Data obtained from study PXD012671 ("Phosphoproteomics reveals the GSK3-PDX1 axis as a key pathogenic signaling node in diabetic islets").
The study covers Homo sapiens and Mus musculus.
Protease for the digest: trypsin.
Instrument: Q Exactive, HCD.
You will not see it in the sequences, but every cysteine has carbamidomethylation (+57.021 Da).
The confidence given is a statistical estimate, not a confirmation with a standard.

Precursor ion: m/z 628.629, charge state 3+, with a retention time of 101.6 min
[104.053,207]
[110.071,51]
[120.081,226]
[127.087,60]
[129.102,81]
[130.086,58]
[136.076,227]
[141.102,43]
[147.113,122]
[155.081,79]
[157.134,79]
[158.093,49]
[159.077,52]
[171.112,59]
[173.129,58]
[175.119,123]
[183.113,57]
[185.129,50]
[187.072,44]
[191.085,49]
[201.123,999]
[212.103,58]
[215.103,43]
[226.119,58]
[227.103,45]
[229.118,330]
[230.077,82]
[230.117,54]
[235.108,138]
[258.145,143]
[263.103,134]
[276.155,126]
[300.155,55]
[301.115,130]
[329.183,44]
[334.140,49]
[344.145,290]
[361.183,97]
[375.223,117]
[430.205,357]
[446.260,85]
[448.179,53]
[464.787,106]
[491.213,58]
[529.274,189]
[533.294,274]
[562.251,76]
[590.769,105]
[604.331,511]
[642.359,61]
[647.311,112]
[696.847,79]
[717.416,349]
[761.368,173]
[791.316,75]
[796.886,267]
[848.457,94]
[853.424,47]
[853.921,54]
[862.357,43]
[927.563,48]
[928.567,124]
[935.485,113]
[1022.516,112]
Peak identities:
ion	m/z
y1+ +K	147.113
y2+ +E	276.155
y3+ +V	375.223
y4+ +A	446.260
y5+ +S	533.294
y6+ +A	604.331
y7+ +L	717.416
y8+ +M	848.457
y9+ +S	935.485
y10+ +S	1022.516
b2+ +DL	229.118
b3+ +D	344.145
b4+ +F	491.213
b5+ +A	562.251
b7+ +ND	791.316
b8+ +A	862.357
y1-H2O+	129.102
y1-NH3+	130.086
y2-H2O+	258.145
a2+	201.123
int. LA-CO	157.134
int. AS	159.077
int. AV	171.112
int. LA	185.129
int. DA	187.072
int. ND	230.077
int. DF-CO	235.108
int. DF	263.103
int. AVE	300.155
int. AND	301.115
int. ASAV	329.183
int. DFA	334.140
Imm-M	104.053
Imm-F	120.081
Best candidate: DLDFANDASSMLASAVEK (0.99)
PTMs: none | Matched intensity: 65% | Bonds covered: 15 of 17 | Neutral mass: 1882.865 Da | Residues the ladder does not order: D1-L2, N6-D7